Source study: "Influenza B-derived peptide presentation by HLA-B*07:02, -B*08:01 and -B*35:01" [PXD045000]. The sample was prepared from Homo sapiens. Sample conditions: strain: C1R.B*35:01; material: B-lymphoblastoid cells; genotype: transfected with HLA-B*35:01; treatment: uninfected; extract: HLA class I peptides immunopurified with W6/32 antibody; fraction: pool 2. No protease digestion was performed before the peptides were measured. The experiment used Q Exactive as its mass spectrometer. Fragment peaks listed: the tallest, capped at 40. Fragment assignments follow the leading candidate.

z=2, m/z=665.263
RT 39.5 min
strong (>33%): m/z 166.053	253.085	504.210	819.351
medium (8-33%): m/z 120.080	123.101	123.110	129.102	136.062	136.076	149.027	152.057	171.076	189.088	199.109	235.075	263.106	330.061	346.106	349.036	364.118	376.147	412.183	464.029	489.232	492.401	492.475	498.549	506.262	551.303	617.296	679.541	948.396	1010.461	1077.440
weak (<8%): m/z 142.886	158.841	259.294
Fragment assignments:
166.053: y1 +M(+15.99)
253.085: y2 +S
489.232: b4
617.296: b5 +Q
819.351: b7 +SD
948.396: b8 +E
1077.440: b9 +E
189.088: y2-64
235.075: y2-18
364.118: y3-18
504.210: internal-PYDQ
136.076: imm. Y
Best hit: LPYDQSDEESM(+15.99) (confidence 0.99)
Modified residues: oxidation on M11
Molecular formula: C54H80N12O25S
Bond coverage: 6 of 10